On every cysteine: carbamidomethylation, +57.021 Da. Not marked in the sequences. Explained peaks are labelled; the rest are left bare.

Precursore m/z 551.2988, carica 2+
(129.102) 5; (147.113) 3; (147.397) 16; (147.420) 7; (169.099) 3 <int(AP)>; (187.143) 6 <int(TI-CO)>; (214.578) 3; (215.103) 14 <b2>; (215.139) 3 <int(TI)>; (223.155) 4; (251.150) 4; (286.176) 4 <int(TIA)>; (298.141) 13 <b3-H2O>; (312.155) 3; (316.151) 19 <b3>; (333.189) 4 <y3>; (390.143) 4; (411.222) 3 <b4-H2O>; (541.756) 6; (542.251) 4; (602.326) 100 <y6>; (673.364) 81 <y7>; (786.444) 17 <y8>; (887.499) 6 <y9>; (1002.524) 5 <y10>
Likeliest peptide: VN(+0.98)TIAPTAASR (99%)
Mods: deamidation on N2
Elemental formula: C46H80N14O17
Precursor mass error: +0.4 ppm
Explained intensity: 83%
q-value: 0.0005
Species: Trichoplusia ni
Observed mass: 1100.583 Da
Order taken from the database: P6-A8, A9-R11

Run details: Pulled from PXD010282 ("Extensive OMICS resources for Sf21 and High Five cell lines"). The study's record names Spodoptera frugiperda and Trichoplusia ni. Experimental condition: strain: High Five; material: cells; extract: tryptic peptides, high pH reversed-phase prefractionated; method: MaxQuant Andromeda peak list, HCD FTMS. Enzyme: trypsin. The peak lists were processed by MaxQuant, which moves fragments of known charge to their 1+ m/z.